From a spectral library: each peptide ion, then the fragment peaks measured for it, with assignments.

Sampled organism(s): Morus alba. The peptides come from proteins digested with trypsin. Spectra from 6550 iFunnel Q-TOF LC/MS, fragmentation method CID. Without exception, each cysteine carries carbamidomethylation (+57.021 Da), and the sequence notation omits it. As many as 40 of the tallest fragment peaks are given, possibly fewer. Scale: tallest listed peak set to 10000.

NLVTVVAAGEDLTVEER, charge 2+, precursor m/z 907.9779
72.079[1895] (immonium V)
113.065[1483]
187.066[1143]
228.133[4993] (b2)
264.098[1169]
282.176[1423]
304.162[1705] (y2)
327.200[5977] (b3)
406.204[1969]
410.238[4407] (b4-H2O)
411.229[1267] (b4-NH3)
428.249[2000] (b4)
433.210[3064] (y3)
452.288[1274]
483.254[1429]
509.308[5703] (b5-H2O)
527.321[4312] (b5)
542.271[1539]
572.266[1522]
580.348[1505]
626.390[3098] (b6)
651.380[1365]
662.386[1626]
679.412[1688] (b7-H2O)
697.436[2324] (b7)
750.462[2029] (b8-H2O)
751.432[1176] (b8-NH3)
768.457[2454] (b8)
823.383[1204]
847.294[1761]
869.796[1588]
902.124[1112]
1047.496[10000] (y9)
1048.484[1577]
1059.257[1093]
1118.525[2937] (y10)
1189.569[3899] (y11)
1280.675[1104]
1288.647[4268] (y12)
1488.750[2578] (y14)
Probability correct: 99%

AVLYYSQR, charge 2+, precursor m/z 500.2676
67.053[858]
72.080[5430] (immonium V)
84.081[1199]
86.096[4810] (immonium L/I)
89.059[903]
143.116[10000] (a2)
166.968[867]
171.110[4651] (b2)
185.145[901]
213.164[1287]
224.101[1021]
249.160[1864]
277.145[900] (y4(2+))
284.194[3193] (b3)
286.144[1099]
303.172[1481] (y2)
307.668[1941]
357.161[837]
371.181[1172]
390.204[2389] (y3)
399.180[1259]
403.425[2423]
406.203[1896] (y6-H2O(2+))
406.699[1266] (y6-NH3(2+))
415.214[3347] (y6(2+))
420.257[1245]
438.800[2323]
453.979[851]
463.236[1255]
464.388[940]
469.238[1409]
478.191[1354]
553.275[8818] (y4)
554.269[1245]
586.194[1681]
587.290[1687]
652.306[920]
680.350[903]
716.340[7676] (y5)
829.418[5591] (y6)
Probability correct: 95%